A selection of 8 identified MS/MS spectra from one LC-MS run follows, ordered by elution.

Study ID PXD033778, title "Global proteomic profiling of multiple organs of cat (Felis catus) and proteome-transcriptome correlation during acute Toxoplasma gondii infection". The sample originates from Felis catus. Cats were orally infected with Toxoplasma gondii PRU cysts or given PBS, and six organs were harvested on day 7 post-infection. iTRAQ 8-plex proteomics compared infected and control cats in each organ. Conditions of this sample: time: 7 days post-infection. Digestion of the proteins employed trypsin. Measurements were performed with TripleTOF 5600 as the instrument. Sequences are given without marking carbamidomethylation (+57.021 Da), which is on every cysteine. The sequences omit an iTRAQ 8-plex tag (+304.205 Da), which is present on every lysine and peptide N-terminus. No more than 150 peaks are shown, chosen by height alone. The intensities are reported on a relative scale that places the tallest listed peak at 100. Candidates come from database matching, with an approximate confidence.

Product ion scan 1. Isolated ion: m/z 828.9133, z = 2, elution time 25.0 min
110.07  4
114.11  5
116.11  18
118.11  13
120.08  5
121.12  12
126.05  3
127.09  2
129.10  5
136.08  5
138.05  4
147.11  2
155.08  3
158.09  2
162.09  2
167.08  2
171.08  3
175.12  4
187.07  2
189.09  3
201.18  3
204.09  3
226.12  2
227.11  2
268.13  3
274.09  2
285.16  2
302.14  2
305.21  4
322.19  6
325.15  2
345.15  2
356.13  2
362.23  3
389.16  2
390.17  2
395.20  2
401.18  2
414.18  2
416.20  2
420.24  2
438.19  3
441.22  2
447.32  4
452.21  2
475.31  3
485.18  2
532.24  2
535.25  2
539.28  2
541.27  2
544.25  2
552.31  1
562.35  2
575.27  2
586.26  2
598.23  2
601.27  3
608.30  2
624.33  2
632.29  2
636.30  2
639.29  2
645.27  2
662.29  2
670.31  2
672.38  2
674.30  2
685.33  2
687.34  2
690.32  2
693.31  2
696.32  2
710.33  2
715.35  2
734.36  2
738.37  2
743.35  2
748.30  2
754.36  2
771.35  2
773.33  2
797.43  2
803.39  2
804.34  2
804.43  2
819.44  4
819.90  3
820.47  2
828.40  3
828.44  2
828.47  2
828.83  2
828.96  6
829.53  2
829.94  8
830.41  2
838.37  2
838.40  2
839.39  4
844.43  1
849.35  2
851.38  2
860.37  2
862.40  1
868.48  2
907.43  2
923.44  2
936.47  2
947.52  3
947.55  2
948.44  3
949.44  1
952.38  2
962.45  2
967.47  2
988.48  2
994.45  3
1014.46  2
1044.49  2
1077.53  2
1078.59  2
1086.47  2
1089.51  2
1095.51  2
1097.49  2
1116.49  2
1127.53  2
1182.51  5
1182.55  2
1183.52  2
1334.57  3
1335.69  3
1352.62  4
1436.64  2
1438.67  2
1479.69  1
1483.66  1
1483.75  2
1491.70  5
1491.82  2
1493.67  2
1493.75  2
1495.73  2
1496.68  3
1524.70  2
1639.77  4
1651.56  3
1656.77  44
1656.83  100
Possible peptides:
  GISQEQMQEFR (fairly confident, 90%)
Fragment annotation:
tag reporter: 114.11
tag reporter: 116.11
tag reporter: 118.11
tag reporter: 121.12
y1+: 175.12
y2+: 322.19
b1+: 362.23
a2+: 447.32
b2+: 475.31
b3+: 562.35
y5-NH3+: 693.31
y5+: 710.33
b5+: 819.44
p-H2O++: 819.90
y6+: 838.40
b6+: 947.52
y9+: 1182.51
p+: 1656.83

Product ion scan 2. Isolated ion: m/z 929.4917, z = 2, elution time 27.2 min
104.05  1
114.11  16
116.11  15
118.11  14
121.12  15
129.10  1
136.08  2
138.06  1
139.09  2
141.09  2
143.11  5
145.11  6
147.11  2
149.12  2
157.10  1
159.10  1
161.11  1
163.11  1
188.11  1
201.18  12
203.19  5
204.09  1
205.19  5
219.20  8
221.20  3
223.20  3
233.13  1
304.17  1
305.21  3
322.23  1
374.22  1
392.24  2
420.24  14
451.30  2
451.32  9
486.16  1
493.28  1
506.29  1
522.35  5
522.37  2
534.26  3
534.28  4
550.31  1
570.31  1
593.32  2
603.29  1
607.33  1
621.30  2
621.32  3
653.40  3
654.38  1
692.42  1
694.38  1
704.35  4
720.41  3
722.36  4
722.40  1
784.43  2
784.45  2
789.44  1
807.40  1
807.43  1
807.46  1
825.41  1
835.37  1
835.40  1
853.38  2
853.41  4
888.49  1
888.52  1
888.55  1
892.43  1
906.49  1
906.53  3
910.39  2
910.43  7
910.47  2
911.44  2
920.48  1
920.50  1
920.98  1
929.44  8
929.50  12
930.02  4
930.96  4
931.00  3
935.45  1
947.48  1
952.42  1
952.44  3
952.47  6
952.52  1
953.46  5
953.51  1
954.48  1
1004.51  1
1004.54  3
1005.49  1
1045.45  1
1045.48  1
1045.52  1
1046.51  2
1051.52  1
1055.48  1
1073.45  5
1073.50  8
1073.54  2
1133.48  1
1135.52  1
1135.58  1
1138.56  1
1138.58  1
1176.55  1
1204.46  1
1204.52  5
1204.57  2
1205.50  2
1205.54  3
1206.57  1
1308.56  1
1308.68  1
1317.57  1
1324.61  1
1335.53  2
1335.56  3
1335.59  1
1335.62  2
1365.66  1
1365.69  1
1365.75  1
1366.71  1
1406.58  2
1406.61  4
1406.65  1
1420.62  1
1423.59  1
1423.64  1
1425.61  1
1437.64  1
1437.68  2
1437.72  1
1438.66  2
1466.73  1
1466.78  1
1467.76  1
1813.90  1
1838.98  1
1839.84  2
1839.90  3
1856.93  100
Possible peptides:
  STGGISVPGPMGPSGPR (fairly confident, 90%)
Fragment annotation:
imm. M: 104.05
tag reporter: 114.11
tag reporter: 116.11
tag reporter: 118.11
tag reporter: 121.12
tag ion: 305.21
b1+: 392.24
b2+: 493.28
b3+: 550.31
y6+: 570.31
b4+: 607.33
b5+: 720.41
b6-H2O+: 789.44
b6+: 807.46
b7-H2O+: 888.52
b7+: 906.53
p-H2O++: 920.48
p-H2O++ iso1: 920.98
y10-NH3+: 935.45
y10+: 952.47
y11+: 1051.52
y12+: 1138.56
y14+: 1308.68
y15+: 1365.69
y16+: 1466.73
Apparently also in the isolation window: DNSTMGYMMAK (2+, m/z 928.96): b2+ 534.28, b3+ 621.32, y3+ 653.40, b4+ 722.36, b6+ 910.43, b8+ 1204.52, b9+ 1335.56, y10+ 1437.68

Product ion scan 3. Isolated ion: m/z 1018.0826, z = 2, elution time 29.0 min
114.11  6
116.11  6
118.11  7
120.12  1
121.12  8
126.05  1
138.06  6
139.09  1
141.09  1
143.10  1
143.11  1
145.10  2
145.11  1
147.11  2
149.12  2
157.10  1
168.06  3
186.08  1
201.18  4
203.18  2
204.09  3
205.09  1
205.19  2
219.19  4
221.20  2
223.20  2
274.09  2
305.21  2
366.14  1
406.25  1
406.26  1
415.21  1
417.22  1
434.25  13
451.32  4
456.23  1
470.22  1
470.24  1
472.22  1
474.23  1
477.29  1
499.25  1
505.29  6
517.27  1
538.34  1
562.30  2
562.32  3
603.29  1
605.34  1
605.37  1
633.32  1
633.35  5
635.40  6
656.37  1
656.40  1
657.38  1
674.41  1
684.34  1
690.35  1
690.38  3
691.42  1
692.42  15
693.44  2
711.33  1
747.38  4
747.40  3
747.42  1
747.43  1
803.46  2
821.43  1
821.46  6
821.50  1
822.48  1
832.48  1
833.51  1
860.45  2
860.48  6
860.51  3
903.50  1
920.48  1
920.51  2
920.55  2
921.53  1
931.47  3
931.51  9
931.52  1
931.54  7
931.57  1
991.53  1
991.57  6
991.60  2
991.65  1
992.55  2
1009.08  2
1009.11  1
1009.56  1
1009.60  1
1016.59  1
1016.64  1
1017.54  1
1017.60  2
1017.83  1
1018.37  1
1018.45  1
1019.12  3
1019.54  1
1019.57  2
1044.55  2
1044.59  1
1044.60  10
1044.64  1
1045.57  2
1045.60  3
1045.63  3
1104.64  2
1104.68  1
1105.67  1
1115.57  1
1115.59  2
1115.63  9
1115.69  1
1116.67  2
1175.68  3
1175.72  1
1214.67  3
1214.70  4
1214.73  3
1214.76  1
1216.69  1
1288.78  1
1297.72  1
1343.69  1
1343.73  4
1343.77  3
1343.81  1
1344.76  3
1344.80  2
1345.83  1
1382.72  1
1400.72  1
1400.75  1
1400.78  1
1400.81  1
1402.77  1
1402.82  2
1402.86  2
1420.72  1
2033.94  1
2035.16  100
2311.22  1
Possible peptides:
  EAGAGGLAIAVEGPSK (confident, 99%)
Fragment annotation:
tag reporter: 114.11
tag reporter: 116.11
tag reporter: 118.11
tag reporter: 120.12
tag reporter: 121.12
tag ion: 305.21
a1+: 406.26
b1+: 434.25
y1+: 451.32
a2+: 477.29
b2+: 505.29
y2+: 538.34
b3+: 562.32
b4+: 633.35
y3+: 635.40
y4-H2O+: 674.41
b5+: 690.38
y4+: 692.42
b6+: 747.40
y5-H2O+: 803.46
y5+: 821.46
a7+: 832.48
b7+: 860.48
y6-NH3+: 903.50
b8+: 931.51
y7+: 991.57
p-H2O++: 1009.08
p-NH3++: 1009.56
b9+: 1044.60
b9+ iso1: 1045.60
y8+: 1104.64
b10+: 1115.63
y9+: 1175.68
b11+: 1214.70
y10+: 1288.78
b12+: 1343.73
b13+: 1400.78
y12+: 1402.82
p+: 2035.16

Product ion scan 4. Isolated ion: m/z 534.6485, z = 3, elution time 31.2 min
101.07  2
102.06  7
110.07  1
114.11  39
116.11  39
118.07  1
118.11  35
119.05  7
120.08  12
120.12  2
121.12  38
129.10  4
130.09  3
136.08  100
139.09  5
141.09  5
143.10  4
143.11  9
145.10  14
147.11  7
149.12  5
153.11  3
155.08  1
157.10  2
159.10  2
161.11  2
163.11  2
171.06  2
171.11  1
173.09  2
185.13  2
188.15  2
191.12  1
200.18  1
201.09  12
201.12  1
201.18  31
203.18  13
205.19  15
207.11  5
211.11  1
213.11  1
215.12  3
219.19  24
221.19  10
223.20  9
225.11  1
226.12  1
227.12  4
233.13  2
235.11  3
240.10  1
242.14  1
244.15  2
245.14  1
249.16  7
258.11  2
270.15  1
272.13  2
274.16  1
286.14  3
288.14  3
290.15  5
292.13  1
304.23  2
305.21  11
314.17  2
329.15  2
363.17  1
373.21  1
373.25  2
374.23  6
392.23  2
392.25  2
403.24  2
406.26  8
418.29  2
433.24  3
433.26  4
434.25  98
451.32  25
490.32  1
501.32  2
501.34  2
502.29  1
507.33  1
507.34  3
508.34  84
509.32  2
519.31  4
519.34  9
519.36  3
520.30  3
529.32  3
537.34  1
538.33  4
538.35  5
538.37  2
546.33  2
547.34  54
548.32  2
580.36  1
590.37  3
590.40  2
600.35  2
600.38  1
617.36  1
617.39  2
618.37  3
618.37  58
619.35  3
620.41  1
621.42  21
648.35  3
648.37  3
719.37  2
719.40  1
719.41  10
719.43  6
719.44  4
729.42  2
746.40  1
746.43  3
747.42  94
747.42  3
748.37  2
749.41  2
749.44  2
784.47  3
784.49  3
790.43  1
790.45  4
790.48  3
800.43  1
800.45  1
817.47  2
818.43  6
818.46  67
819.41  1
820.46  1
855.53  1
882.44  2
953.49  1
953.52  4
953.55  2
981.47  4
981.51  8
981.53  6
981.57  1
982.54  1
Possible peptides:
  EIAEAYLGK (confident, 99%)
Fragment annotation:
imm. E: 102.06
tag reporter: 114.11
tag reporter: 116.11
tag reporter: 118.11
tag reporter: 120.12
tag reporter: 121.12
imm. Y: 136.08
int LG: 171.11
int AE-CO: 173.09
int IA: 185.13
int AE: 201.09
int AY-CO: 207.11
int AY: 235.11
tag ion: 305.21
int IAE: 314.17
a1+: 406.26
b1+: 434.25
y1+: 451.32
y2+: 508.34
a2+: 519.34
b2-H2O+: 529.32
b2+: 547.34
a3+: 590.37
b3-H2O+: 600.35
b3+: 618.37
y3+: 621.42
a4+: 719.43
b4-H2O+: 729.42
b4+: 747.42
y4+: 784.49
a5+: 790.45
b5-H2O+: 800.45
b5+: 818.46
y5+: 855.53
a6+: 953.52
b6+: 981.53

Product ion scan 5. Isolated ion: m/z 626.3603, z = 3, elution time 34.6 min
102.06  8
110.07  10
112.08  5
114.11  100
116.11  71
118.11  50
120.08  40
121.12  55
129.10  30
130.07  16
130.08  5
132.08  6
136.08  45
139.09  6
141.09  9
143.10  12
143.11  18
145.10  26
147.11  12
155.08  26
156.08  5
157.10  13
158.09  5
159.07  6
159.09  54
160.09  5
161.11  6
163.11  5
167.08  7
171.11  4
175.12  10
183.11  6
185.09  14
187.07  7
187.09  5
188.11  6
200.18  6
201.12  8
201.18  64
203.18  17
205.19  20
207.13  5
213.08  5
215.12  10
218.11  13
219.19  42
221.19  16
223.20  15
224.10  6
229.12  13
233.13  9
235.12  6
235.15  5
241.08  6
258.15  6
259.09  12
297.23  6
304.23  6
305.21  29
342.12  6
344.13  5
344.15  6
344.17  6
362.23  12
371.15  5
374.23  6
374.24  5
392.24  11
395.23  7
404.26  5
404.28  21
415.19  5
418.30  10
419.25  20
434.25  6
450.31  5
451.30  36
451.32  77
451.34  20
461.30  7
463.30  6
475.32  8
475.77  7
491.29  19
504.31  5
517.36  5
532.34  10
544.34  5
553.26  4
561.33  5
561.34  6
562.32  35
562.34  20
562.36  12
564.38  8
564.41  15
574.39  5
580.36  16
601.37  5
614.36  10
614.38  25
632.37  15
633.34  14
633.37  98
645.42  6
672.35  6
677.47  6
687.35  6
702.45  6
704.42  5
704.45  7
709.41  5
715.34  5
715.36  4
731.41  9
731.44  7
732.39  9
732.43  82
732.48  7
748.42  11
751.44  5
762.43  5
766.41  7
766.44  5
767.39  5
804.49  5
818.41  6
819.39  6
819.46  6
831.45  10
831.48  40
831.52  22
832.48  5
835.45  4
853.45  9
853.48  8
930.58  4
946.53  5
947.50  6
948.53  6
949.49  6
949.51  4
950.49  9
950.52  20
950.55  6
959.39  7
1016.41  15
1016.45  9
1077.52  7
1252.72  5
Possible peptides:
  VIGAGEFGEVYK (fairly confident, 90%)
Fragment annotation:
imm. E: 102.06
tag reporter: 114.11
tag reporter: 116.11
tag reporter: 118.11
tag reporter: 121.12
imm. Y: 136.08
tag ion: 305.21
b1+: 404.28
y1+: 451.32
b3+: 574.39
y2+: 614.38
b4+: 645.42
b6+: 831.48

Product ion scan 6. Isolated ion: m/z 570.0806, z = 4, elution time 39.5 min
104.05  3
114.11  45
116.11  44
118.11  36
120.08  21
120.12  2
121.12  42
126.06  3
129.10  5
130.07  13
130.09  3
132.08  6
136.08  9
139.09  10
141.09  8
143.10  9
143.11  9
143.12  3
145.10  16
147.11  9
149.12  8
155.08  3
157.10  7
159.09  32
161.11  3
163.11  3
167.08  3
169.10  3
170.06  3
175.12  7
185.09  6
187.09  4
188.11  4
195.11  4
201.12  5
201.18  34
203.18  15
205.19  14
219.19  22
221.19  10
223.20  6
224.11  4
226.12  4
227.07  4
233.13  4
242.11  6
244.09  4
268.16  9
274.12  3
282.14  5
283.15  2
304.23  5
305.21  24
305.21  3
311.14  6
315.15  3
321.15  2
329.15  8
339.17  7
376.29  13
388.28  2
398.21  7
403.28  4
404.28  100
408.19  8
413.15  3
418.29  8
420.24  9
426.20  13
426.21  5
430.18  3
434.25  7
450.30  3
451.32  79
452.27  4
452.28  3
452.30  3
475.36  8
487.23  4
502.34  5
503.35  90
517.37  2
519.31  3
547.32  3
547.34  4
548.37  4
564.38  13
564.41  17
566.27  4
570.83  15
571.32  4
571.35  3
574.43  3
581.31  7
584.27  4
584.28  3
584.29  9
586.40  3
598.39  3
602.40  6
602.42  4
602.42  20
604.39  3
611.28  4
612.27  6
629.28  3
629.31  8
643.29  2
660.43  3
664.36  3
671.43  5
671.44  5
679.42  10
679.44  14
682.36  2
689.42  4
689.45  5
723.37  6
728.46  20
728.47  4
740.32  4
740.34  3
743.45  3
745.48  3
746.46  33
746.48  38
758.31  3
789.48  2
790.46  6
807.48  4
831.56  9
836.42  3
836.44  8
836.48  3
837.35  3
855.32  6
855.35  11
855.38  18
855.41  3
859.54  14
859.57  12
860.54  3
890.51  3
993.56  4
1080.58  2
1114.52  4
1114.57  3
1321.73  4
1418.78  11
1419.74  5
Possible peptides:
  VVVSGLPPSGSWQDLK (confident, 99%)
Fragment annotation:
tag reporter: 114.11
tag reporter: 116.11
tag reporter: 118.11
tag reporter: 120.12
tag reporter: 121.12
int PS-CO: 157.10
imm. W: 159.09
int PS-H2O: 167.08
int PS: 185.09
int PSG: 242.11
int QD: 244.09
int GLP: 268.16
int SW: 274.12
int PPS: 282.14
tag ion: 305.21
int PPSG: 339.17
a1+: 376.29
b1+: 404.28
int PPSGS: 426.20
y1+: 451.32
a2+: 475.36
b2+: 503.35
y2+: 564.41
a3+: 574.43
b3+: 602.42
b4-H2O+: 671.44
y3+: 679.44
b4+: 689.45
b5-H2O+: 728.46
b5+: 746.48
y4-H2O+: 789.48
y4-NH3+: 790.46
y4+: 807.48
y5+: 993.56
y6+: 1080.58
y9+: 1321.73
y10+: 1418.78

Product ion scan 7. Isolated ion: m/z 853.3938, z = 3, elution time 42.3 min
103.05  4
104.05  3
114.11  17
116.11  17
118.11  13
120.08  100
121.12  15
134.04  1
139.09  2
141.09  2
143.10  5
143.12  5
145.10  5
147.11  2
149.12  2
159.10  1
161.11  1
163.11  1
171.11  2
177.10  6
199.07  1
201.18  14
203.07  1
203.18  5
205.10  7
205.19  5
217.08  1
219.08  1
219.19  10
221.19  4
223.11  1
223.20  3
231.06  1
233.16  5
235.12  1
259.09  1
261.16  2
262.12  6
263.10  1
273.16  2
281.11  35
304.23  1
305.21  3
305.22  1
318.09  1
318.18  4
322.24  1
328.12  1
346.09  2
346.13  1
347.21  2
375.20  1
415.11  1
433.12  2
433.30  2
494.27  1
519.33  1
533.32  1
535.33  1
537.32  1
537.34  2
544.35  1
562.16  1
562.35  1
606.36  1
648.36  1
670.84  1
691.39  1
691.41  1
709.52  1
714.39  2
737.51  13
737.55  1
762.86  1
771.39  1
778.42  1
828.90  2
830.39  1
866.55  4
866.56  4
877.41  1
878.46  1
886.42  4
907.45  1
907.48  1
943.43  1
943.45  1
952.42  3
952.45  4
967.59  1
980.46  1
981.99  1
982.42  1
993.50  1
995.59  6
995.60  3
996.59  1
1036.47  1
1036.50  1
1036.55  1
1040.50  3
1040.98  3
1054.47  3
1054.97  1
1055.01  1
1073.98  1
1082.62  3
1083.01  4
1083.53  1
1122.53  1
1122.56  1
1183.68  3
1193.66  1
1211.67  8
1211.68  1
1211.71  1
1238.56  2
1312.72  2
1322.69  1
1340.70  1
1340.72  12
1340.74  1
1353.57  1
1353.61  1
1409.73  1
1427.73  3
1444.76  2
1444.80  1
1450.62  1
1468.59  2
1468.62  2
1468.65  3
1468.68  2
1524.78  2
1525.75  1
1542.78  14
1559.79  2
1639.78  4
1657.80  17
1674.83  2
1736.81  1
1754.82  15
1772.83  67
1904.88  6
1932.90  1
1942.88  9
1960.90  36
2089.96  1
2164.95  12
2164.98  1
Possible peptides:
  KEESEESDDDMGFGLFD (confident, 99%)
Fragment annotation:
imm. M: 104.05
tag reporter: 114.11
tag reporter: 116.11
tag reporter: 118.11
tag reporter: 121.12
y1+: 134.04
int GL-CO: 143.12
int GL: 171.11
int GF-CO: 177.10
int ES-H2O: 199.07
int SD: 203.07
int GF: 205.10
int ES: 217.08
int DD: 231.06
int LF-CO: 233.16
int EE: 259.09
int LF: 261.16
int GFG: 262.12
y2-H2O+: 263.10
y2+: 281.11
tag ion: 305.21
int SDD: 318.09
int FGL: 318.18
int EES-H2O: 328.12
int DDD: 346.09
int EES: 346.13
int GFGL: 375.20
int SDDD: 433.12
a1+: 709.52
b7++: 714.39
b1+: 737.51
b2+: 866.56
b11-H2O++: 943.43
b11++: 952.42
a3+: 967.59
b3+: 995.60
b13++: 1054.47
b13++ iso1: 1054.97
b14-H2O++: 1073.98
b4+: 1082.62
b14++: 1083.01
a5+: 1183.68
b5-H2O+: 1193.66
b5+: 1211.67
a6+: 1312.72
b6-H2O+: 1322.69
b6+: 1340.72
b7-H2O+: 1409.73
b7+: 1427.73
b8-H2O+: 1524.78
b8-NH3+: 1525.75
b8+: 1542.78
b9-H2O+: 1639.78
b9+: 1657.80
b10-H2O+: 1754.82
b10+: 1772.83
a12+: 1932.90
b12-H2O+: 1942.88
b12+: 1960.90
b13-H2O+: 2089.96
b14+: 2164.95

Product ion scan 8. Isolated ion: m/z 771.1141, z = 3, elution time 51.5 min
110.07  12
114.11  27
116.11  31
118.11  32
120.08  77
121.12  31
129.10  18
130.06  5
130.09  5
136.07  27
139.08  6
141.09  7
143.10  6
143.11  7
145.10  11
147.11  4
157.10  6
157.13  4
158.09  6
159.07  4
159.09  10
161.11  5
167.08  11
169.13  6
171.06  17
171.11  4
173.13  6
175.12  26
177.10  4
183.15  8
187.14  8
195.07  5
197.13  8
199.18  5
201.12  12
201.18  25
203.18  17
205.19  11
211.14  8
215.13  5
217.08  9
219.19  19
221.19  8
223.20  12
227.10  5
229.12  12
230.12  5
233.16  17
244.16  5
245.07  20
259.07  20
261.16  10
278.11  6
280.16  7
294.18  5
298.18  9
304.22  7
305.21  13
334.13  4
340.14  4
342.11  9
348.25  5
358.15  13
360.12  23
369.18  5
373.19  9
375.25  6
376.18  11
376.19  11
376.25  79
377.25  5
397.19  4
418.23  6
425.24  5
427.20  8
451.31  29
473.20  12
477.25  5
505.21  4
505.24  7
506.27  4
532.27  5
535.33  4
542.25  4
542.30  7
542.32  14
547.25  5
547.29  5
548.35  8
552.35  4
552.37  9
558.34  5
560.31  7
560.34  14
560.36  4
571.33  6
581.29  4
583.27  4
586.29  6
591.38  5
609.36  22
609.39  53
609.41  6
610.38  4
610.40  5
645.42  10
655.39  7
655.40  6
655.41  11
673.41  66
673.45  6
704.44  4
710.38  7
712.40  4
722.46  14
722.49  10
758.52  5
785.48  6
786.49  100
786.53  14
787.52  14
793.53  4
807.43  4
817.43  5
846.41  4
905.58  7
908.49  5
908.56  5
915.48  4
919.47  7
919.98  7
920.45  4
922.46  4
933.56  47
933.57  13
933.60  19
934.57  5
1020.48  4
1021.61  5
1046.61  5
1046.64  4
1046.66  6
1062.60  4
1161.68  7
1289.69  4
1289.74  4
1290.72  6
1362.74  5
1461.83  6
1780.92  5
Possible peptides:
  APSIIFIDELDAIGTK (confident, 99%)
Fragment annotation:
tag reporter: 114.11
tag reporter: 116.11
tag reporter: 118.11
tag reporter: 121.12
int PSI: 298.18
a1+: 348.25
b1+: 376.25
b1+ iso1: 377.25
y1+: 451.31
y2-NH3+: 535.33
b3-H2O+: 542.32
y2+: 552.37
b3+: 560.34
y3-H2O+: 591.38
y3+: 609.39
a4+: 645.42
b4-H2O+: 655.40
b4+: 673.41
y4+: 722.46
b5+: 786.49
b6+: 933.57
b6+ iso1: 934.57
y7+: 1021.61
b7+: 1046.66
b8+: 1161.68
b9+: 1290.72